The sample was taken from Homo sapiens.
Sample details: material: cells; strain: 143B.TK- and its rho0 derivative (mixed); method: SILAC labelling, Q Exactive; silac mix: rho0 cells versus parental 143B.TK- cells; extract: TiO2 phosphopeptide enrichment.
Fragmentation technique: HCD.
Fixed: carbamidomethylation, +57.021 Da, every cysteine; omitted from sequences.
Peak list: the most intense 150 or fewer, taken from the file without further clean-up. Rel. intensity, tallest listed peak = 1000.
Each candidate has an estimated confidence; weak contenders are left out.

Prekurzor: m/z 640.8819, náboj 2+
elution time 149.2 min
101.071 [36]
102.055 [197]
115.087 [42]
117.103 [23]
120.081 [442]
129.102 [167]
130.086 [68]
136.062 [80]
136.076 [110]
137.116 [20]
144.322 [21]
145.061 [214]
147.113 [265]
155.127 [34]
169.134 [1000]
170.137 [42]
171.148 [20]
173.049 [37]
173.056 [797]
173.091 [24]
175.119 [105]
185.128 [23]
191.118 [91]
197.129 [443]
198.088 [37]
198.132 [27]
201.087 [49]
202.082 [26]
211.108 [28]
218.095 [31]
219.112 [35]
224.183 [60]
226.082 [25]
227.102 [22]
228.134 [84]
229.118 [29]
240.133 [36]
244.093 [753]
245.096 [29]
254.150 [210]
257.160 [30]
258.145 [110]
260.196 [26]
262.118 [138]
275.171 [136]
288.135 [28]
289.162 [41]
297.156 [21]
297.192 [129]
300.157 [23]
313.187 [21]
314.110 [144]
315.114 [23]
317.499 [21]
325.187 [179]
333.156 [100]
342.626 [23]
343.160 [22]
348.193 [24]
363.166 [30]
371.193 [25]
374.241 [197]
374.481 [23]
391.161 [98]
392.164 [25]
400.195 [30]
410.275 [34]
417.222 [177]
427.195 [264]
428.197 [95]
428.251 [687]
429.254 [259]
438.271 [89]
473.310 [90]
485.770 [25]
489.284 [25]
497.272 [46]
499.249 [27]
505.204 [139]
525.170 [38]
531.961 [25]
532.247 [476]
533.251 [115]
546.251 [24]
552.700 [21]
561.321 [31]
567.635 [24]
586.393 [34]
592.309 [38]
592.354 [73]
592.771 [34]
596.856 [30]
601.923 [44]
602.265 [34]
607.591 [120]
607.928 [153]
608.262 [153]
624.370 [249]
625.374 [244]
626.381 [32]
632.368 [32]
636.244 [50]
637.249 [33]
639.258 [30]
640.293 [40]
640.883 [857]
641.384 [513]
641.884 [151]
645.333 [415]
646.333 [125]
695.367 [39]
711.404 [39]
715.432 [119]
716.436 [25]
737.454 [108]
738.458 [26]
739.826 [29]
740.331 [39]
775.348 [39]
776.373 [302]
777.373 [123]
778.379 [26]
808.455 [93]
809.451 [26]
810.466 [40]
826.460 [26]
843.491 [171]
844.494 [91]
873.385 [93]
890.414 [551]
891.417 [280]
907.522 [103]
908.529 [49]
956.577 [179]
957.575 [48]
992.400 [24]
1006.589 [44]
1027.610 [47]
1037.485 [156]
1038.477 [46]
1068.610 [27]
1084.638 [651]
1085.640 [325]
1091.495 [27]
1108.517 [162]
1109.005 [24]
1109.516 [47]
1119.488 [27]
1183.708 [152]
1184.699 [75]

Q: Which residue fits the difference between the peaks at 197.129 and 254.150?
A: Gap 57.021: glycine (G), residue mass 57.021.

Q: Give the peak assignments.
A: 147.113 [y1 +K], 275.171 [y2 +Q], 374.241 [y3 +V], 473.310 [y4 +V], 586.393 [y5 +L], 715.432 [y6 +E], 843.491 [y7 +Q], 956.577 [y8 +L], 1027.610 [y9 +A], 1084.638 [y10 +G], 1183.708 [y11 +V], 592.354 [y11++], 197.129 [b2 +PV], 254.150 [b3 +G], 325.187 [b4 +A], 438.271 [b5 +L], 695.367 [b7 +QE], 808.455 [b8 +L], 907.522 [b9 +V], 1006.589 [b10 +V], 129.102 [y1-H2O], 130.086 [y1-NH3], 257.160 [y2-H2O], 258.145 [y2-NH3], 826.460 [y7-NH3], 169.134 [a2], 297.192 [a4], 410.275 [a5], 632.368 [p-NH3++], 640.883 [p++], 228.134 [int. VGA], 313.187 [int. ALQ], 371.193 [int. LQE], 101.071 [immonium Q], 102.055 [immonium E], 170.137 [a2 isotope], 198.132 [b2 isotope], 641.384 [p++ isotope], 641.884 [p++ 2nd isotope], 716.436 [y6 isotope], 809.451 [b8 isotope], 844.494 [y7 isotope], 908.529 [b9 isotope], 957.575 [y8 isotope], 1085.640 [y10 isotope]

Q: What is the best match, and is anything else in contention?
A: PVGALQELVVQK
Chance of being right: 0.99
Could also be: none in contention

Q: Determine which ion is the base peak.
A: What appears at m/z 169.134 is a2, namely the first 2 residues (PV), charge 1+, minus CO.

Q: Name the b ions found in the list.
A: b2, b3, b4, b5, b7, b8, b9 and b10.

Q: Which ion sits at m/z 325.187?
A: At m/z 325.187 the ion is b4, which denotes the first 4 residues (PVGA), charge 1+.